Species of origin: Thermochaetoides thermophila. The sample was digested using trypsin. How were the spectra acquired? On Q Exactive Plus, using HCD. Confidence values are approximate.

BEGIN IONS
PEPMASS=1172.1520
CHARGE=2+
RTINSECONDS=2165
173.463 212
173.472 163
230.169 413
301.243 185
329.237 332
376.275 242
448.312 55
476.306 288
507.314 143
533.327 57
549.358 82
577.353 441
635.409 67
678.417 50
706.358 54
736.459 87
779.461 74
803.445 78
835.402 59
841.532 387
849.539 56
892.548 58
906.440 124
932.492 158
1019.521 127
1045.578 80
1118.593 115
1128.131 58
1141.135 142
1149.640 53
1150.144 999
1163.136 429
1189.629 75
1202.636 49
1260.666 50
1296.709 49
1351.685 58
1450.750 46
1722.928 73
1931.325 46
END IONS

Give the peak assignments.
* 376.275 = y1 +K[TMT6plex]
* 841.532 = y6
* 706.358 = b4
* 835.402 = b5 +E
* 906.440 = b6 +A
* 1019.521 = b7 +I
* 1118.593 = b8 +V
* 1189.629 = b9 +A
* 1260.666 = b10 +A
* 230.169 = whole tag

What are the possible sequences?
[TMT6plex]-DVFDEAIVAALEPPALSK[TMT6plex] [90%]

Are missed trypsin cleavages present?
None.

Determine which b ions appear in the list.
b4, b5, b6, b7, b8, b9 and b10.

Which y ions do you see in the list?
y1 and y6.